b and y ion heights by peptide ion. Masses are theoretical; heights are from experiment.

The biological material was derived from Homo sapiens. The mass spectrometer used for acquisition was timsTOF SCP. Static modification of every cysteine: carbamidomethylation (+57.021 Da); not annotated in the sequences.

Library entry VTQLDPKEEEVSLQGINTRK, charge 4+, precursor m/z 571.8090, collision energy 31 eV
- 316.198|91 (y5^2)
- 329.182|36 (b3)
- 344.709|69 (y6^2)
- 391.724|45 (b7^2)
- 404.262|33 (y3)
- 408.738|26 (y7^2)
- 456.245|45 (b8^2)
- 465.280|45 (y8^2)
- 508.796|100 (y9^2)
- 518.305|65 (y4)
- 557.293|48 (b5)
- 558.330|43 (y10^2)
- 585.288|55 (b10^2)
- 631.389|51 (y5)
- 654.346|61 (b6)
- 678.338|41 (b12^2)
- 687.373|27 (y12^2)
- 688.410|66 (y6)
- 734.880|60 (b13^2)
- 751.894|63 (y13^2)
- 815.942|47 (y14^2)
- 816.469|79 (y7)
- 864.468|69 (y15^2)
- 911.483|5 (b8)
- 921.981|42 (y16^2)
- 929.553|22 (y8)
- 1016.585|34 (y9)
- 1502.781|10 (y13)

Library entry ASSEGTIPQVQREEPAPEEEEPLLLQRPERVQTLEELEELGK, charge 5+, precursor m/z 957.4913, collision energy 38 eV
- 246.108|100 (b3)
- 375.151|64 (b4)
- 432.173|73 (b5)
- 533.220|63 (b6)
- 646.304|82 (b7)
- 756.868|54 (b14^2)
- 1245.700|6 (y21^2)

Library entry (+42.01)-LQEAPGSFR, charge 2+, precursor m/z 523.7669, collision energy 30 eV
- 409.219|62 (y3)
- 466.241|92 (y4)
- 563.294|100 (y5)
- 634.331|38 (y6)
- 763.373|71 (y7)